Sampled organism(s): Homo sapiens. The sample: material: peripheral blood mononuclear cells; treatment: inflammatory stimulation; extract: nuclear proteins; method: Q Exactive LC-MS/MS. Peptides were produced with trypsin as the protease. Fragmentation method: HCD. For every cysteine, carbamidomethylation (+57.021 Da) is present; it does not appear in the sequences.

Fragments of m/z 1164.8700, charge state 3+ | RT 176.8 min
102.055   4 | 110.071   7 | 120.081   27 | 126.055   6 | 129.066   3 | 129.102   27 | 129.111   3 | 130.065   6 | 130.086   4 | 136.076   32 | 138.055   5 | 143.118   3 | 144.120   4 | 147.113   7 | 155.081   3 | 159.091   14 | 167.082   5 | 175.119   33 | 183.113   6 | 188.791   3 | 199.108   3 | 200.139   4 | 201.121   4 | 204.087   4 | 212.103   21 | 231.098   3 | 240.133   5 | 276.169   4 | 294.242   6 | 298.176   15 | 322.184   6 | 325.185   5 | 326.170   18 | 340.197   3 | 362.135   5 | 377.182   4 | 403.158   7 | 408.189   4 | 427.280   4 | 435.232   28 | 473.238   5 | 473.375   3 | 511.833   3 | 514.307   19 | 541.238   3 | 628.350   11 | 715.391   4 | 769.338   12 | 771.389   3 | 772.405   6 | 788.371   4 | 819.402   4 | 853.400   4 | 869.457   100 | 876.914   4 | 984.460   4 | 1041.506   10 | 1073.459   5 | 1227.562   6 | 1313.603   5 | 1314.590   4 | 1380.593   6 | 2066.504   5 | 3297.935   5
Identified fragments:
120.081,Imm-F
136.076,Imm-Y
155.081,int PG
159.091,Imm-W
175.119,y1
183.113,int LS-H2O
200.139,a2
201.121,int LS
212.103,int NP
276.169,int FK
325.185,int PNL
340.197,int PNK
403.158,int DTW
435.232,y8++
514.307,y4
628.350,y5
715.391,y6
772.405,y7
869.457,y8
876.914,y17++
1041.506,y10
1227.562,y12
1314.590,y13
1380.593,b25-H2O++
ID: LNVFKNDQDTWDYTNPNLSGQ(+0.98)GDPGSNPNKR
P(correct): 40%
Alternative assignments: LNVFKNDQDTWDYTN(+0.98)PNLSGQGDPGSNPNKR (35%); LN(+0.98)VFKNDQDTWDYTNPNLSGQGDPGSNPNKR (5%)